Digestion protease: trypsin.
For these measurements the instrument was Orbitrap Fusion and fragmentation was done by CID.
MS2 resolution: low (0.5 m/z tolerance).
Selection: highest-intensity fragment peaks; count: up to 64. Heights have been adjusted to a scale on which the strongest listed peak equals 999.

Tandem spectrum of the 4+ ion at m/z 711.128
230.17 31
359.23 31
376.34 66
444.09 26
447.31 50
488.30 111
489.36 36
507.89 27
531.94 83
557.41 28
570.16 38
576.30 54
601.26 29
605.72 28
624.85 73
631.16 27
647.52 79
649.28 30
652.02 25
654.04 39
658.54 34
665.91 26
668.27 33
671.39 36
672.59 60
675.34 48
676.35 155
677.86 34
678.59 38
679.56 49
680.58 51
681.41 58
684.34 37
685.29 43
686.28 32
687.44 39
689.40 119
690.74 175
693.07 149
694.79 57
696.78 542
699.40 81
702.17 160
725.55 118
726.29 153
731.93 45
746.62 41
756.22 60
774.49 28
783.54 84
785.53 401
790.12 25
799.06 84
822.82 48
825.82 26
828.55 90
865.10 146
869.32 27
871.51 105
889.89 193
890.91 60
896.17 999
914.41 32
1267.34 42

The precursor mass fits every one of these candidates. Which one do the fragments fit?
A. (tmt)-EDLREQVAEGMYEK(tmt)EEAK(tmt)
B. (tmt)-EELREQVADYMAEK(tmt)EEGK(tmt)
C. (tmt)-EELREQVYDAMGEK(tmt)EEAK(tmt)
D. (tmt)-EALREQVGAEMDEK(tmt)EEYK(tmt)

Choose C, (tmt)-EELREQVYDAMGEK(tmt)EEAK(tmt).

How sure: confident
Annotation: y1 (376.34) | y2 (447.31) | y3 (576.30) | y5 2+ (531.94) | y8 2+ (690.74) | y9 2+ (726.29) | y10 2+ (783.54) | y11 2+ (865.10) | y12 2+ (914.41) | y16 3+ (785.53) | y17 3+ (828.55) | b2 (488.30) | b3 (601.26) | b6 2+ (507.89) | b7 2+ (557.41) | b9 2+ (696.78) | b10 2+ (731.93) | b12 2+ (825.82) | b16 3+ (799.06) | b2 iso1 (489.36)